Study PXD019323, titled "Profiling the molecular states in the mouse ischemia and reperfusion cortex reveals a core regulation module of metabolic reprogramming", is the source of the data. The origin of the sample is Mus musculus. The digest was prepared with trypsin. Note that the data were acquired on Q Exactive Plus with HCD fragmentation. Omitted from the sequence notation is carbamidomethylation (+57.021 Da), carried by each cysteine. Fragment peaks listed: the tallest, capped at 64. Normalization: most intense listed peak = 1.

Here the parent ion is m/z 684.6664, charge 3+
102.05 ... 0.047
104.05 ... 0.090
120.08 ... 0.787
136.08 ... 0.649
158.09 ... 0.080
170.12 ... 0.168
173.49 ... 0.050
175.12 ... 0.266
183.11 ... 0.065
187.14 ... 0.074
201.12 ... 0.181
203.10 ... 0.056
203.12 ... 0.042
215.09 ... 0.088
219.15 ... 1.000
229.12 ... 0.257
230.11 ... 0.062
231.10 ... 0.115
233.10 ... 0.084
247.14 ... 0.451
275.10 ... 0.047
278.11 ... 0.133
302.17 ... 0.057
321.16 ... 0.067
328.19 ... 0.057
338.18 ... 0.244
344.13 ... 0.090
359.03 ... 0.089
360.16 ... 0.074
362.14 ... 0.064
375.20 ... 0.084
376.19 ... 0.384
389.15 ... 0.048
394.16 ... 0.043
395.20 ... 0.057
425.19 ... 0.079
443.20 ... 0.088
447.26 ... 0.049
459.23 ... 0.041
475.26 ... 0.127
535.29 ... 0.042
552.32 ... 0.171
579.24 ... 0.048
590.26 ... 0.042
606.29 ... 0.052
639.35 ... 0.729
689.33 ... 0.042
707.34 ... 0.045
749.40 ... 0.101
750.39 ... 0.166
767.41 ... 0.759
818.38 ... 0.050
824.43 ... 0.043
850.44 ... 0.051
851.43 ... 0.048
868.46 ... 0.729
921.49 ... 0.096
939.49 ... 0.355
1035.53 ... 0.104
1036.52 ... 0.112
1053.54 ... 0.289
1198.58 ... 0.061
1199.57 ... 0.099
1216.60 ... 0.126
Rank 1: FVEVMTEYNATQSK(hib)YR 90%
Formula: C91H138N22O30S
Precursor mass error: +5.1 ppm
Explained intensity: 89%
Backbone bonds with an ion: 13 of 15
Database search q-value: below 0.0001
From protein: Syntaxin-1B (Stx1b, P61264)
Taxon: Mus musculus
Precursor neutral mass: 2050.977 Da
Order taken from the database: F1-V2, M5-T6
Peak labels: 175.12 -> y1; 338.18 -> y2; 552.32 -> y3; 639.35 -> y4; 767.41 -> y5; 868.46 -> y6; 939.49 -> y7; 1053.54 -> y8; 1216.60 -> y9; 247.14 -> b2; 376.19 -> b3; 475.26 -> b4; 707.34 -> b6; 158.09 -> y1-17; 321.16 -> y2-17; 535.29 -> y3-17; 749.40 -> y5-18; 750.39 -> y5-17; 375.20 -> y5-18^2; 850.44 -> y6-18; 851.43 -> y6-17; 921.49 -> y7-18; 1035.53 -> y8-18; 1036.52 -> y8-17; 1198.58 -> y9-18; 1199.57 -> y9-17; 689.33 -> b6-18; 818.38 -> b7-18; 219.15 -> a2; 447.26 -> a4; 201.12 -> int(VE-28); 215.09 -> int(MT-18); 229.12 -> int(VE); 230.11 -> int(TQ); 233.10 -> int(MT); 278.11 -> int(YN); 302.17 -> int(SK(hib)); 328.19 -> int(VEV); 344.13 -> int(MTE-18); 360.16 -> int(EVM); 362.14 -> int(MTE); 394.16 -> int(TEY); 459.23 -> int(VEVM); 102.05 -> imm. E; 104.05 -> imm. M; 120.08 -> imm. F; 136.08 -> imm. Y